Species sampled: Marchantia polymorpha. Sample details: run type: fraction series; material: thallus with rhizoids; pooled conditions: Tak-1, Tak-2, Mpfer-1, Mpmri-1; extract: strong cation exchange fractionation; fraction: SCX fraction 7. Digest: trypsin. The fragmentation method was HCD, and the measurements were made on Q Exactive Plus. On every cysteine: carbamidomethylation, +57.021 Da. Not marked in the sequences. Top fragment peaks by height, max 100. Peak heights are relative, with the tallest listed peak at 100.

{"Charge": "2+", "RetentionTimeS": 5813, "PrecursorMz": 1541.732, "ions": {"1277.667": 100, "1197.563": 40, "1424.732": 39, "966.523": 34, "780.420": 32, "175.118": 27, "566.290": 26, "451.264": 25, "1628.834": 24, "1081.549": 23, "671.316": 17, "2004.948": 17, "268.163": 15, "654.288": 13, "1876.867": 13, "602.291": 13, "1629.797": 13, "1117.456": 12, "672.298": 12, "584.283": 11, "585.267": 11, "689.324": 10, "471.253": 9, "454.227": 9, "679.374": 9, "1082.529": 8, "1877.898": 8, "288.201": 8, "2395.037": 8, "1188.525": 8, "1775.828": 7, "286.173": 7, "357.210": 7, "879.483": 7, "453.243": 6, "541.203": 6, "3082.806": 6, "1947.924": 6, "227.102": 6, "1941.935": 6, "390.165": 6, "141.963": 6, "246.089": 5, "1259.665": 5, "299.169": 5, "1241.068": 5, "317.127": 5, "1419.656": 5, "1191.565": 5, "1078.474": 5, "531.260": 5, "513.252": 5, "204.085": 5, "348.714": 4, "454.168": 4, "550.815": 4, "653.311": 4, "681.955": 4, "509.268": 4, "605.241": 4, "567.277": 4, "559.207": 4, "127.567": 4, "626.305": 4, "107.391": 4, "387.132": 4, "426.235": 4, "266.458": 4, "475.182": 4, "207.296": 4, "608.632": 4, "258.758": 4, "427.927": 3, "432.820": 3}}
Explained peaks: y1 = 175.118 | internal PE = 227.102 | internal NM = 246.089 | b3-H2O = 268.163 | b3 = 286.173 | y2 = 288.201 | internal IAN = 299.169 | internal ANM = 317.127 | b4 = 357.210 | internal PEY = 390.165 | y3 = 451.264 | b5-H2O = 453.243 | b5-NH3 = 454.227 | b5 = 471.253 | y4 = 566.290 | b6-H2O = 584.283 | b6-NH3 = 585.267 | b6 = 602.291 | b7-H2O = 671.316 | b7-NH3 = 672.298 | y5 = 679.374 | b7 = 689.324 | y6 = 780.420 | y7 = 879.483 | y8 = 966.523 | b10 = 1078.474 | y9 = 1081.549 | b12-H2O = 1188.525 | y21++ = 1197.563 | y22++ = 1241.068 | y11-H2O = 1259.665 | y11 = 1277.667 | y12 = 1424.732 | y14 = 1628.834 | y17 = 1947.924 | y18 = 2004.948
Interpretation: ATIANMSPEYGATM(+15.99)GFFPVDSVTLDYLR, secure
Modified residues: oxidation on M14; Molecular formula: C138H208N32O44S2; Theoretical neutral mass: 3081.4464 Da; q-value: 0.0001; Protein: aconitate hydratase (AXG93_1409s1050, A0A176WHX0); Position in protein: 532-559; Organism: Marchantia polymorpha